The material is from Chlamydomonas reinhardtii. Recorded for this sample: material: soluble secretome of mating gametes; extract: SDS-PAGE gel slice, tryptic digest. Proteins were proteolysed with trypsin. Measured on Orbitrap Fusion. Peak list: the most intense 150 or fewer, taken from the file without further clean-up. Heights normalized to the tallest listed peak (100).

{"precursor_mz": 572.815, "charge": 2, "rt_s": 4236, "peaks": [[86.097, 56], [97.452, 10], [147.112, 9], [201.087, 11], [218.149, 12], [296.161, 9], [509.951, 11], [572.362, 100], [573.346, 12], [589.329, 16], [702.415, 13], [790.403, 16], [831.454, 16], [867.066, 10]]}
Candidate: EAIELGNSLAK [99%]
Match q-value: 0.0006
Protein match: Uncharacterized protein (CHLRE_12g553678v5, A0A2K3D738)
Position in protein: 67-77
Taxon: Chlamydomonas reinhardtii
Assignments: 147.112 [y1], 218.149 [y2], 589.329 [y6], 702.415 [y7], 831.454 [y8], 201.087 [b2], 296.161 [b3-H2O], 86.097 [imm. L/I]